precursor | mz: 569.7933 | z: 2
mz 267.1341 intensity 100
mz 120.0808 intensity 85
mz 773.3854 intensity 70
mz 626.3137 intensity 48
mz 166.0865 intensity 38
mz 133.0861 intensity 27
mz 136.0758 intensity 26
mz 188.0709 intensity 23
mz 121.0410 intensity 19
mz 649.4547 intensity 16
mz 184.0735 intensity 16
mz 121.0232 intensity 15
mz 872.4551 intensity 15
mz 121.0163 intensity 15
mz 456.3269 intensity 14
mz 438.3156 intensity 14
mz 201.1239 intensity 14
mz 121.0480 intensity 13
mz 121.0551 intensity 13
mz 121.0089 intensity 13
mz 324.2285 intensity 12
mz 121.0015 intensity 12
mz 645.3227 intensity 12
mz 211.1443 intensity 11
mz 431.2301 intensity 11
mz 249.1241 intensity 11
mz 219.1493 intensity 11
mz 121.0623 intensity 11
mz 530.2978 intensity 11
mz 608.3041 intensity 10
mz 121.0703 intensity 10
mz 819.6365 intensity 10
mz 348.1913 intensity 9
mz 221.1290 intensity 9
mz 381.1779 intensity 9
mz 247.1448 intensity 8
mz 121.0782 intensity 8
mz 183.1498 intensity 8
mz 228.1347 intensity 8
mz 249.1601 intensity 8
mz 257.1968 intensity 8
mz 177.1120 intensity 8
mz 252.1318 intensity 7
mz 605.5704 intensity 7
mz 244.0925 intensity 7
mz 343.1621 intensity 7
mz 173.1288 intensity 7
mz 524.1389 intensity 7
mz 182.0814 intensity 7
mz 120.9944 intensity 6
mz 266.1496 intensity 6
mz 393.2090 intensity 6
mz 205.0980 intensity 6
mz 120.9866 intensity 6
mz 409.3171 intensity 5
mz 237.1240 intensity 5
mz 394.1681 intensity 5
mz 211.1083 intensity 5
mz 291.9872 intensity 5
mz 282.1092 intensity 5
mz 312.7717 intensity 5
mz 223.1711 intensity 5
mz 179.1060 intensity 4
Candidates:
* VQDPSVFVTF | 99%
Monoisotopic mass: 1137.5706 Da
Error: +1.2 ppm
Organism: Homo sapiens
Neutral mass: 1137.572 Da
Interpreted peaks: [(120.0808, "imm(F)"), (166.0865, "y1"), (173.1288, "int VT-CO"), (201.1239, "int VT"), (211.1083, "b2-NH3"), (219.1493, "int VF-CO"), (228.1347, "b2"), (244.0925, "int QD"), (247.1448, "int VF"), (249.1241, "y2-H2O"), (267.1341, "y2"), (343.1621, "b3"), (348.1913, "y3-H2O"), (431.2301, "int PSVF"), (530.2978, "int PSVFV"), (608.3041, "b6-H2O"), (626.3137, "b6"), (773.3854, "b7"), (872.4551, "b8")]

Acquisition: The origin of the sample is Homo sapiens. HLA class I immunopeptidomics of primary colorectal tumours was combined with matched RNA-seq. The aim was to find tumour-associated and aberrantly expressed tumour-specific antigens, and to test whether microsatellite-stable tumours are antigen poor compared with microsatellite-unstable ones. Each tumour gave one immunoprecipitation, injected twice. Recorded for this sample: material: primary tumor tissue (colon); clinical group: mucinous adenocarcinoma; extract: HLA class I peptides (W6/32 immunoprecipitation). Digestion: none; peptides measured without protease treatment. What were the spectra measured on? Orbitrap Ascend.